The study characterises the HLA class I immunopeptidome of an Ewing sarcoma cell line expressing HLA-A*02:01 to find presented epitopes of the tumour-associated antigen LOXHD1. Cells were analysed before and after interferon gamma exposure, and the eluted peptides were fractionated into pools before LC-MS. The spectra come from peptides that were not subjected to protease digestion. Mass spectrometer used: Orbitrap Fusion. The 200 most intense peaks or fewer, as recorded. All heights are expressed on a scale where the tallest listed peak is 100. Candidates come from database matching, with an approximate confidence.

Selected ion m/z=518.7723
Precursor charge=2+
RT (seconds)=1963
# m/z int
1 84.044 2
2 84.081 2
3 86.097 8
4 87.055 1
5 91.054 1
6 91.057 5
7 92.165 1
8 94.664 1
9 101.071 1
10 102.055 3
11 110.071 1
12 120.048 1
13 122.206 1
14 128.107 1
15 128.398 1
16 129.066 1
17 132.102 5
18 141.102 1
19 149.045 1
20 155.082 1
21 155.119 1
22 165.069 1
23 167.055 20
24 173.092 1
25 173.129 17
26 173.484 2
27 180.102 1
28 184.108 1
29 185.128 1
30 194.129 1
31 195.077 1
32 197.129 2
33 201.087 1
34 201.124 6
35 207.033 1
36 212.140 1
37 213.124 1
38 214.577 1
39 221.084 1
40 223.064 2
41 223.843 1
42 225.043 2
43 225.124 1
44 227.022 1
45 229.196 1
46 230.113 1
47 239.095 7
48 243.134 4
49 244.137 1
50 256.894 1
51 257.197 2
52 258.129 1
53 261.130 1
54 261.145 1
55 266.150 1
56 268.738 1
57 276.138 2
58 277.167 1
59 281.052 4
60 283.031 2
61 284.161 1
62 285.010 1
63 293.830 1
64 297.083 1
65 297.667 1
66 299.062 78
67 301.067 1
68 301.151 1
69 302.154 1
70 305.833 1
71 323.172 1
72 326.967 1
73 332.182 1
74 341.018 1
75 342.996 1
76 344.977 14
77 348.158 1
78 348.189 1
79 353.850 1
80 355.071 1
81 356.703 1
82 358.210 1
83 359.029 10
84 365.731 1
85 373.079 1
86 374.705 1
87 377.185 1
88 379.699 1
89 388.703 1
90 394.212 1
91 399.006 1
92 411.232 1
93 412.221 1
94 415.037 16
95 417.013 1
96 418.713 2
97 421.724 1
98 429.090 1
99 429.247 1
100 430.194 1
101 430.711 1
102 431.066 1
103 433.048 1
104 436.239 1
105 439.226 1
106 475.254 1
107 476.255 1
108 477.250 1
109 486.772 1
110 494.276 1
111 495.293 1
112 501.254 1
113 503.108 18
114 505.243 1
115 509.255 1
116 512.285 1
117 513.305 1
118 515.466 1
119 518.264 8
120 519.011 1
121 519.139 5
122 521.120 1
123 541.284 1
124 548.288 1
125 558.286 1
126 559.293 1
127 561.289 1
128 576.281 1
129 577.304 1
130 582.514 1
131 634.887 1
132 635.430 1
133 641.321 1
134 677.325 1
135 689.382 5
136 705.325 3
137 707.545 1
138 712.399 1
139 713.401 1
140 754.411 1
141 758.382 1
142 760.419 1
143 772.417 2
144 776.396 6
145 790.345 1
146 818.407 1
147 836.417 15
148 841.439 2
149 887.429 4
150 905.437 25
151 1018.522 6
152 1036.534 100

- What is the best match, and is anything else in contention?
  SLM[Oxidation]KTQAEL
Certainty: very strong

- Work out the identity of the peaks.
  y1 (132.102), y2 (261.145), y3 (332.182), y5 (561.289), y6 (689.382), y7 (836.417), y7++ (418.713), y8++ (475.254), b2 (201.124), b3 (348.158), b5 (577.304), b7 (776.396), b7++ (388.703), b8 (905.437), y2-H2O (243.134), y7-CH4SO (772.417), y7-H2O (818.407), b3-CH4SO (284.161), b5-CH4SO (513.305), b7-CH4SO (712.399), b7-H2O (758.382), b7-H2O++ (379.699), b8-CH4SO (841.439), b8-H2O (887.429), a2 (173.129), prec-CH4SO++ (486.772), prec (1036.534), internal-TQA (301.151), internal-KTQ (358.210), internal-M[Oxidation]KT (377.185), internal-KTQA (429.247), internal-TQAE (430.194), internal-M[Oxidation]KTQ (505.243), imm(E-H2O) (84.044), imm(K-NH3) (84.081), imm(L/I) (86.097), imm(Q) (101.071), imm(E) (102.055), y2-H2O 13C (244.137), internal-TQA 13C (302.154), b7-CH4SO 13C (713.401)

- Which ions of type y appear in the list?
  y1, y2, y3, y5, y6, y7 and y8.

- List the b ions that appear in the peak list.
  b2, b3, b5, b7 and b8.

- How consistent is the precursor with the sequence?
  Theory gives m/z 518.7708; the error is then +2.9 ppm.